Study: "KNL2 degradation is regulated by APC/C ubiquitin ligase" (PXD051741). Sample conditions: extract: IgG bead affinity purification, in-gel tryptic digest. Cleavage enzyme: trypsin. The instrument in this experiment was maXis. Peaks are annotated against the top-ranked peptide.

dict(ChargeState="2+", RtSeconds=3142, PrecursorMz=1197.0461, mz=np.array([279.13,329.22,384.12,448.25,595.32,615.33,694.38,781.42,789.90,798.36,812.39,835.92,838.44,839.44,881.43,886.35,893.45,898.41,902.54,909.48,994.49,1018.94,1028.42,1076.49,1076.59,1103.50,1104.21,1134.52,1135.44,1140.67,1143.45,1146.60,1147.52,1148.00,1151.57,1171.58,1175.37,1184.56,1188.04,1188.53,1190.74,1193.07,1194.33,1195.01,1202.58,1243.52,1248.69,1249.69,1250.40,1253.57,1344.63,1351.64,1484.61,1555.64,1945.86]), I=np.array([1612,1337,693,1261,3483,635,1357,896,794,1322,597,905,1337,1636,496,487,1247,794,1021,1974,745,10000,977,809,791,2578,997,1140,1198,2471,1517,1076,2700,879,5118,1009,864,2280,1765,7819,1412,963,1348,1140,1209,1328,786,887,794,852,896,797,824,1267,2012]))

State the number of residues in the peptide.
23 amino acid residues.

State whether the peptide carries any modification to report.
Negative.

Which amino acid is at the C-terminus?
Arginine [R].

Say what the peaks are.
448.25 y4, 595.32 y5, 694.38 y6, 781.42 y7, 838.44 y8, 909.48 y9, 1151.57 y11, 1018.94 y19(2+), 1147.52 y22(2+), 798.36 b8, 1028.42 b10, 1143.45 b11, 1484.61 b14, 1555.64 b15, 1945.86 b19, 1188.04 p-H2O(2+), 1188.53 p-NH3(2+)

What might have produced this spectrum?
VSGLPDNDDDDVQNAGSVFSSVR
Estimated probability: 99%

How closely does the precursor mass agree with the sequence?
Computed m/z 1197.0462, giving -0.1 ppm error.

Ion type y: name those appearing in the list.
y4, y5, y6, y7, y8, y9, y11, y19 and y22.

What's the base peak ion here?
Identity of m/z 1018.94: y19(2+) - the last 19 residues (PDNDDDDVQNAGSVFSSVR), charge 2+.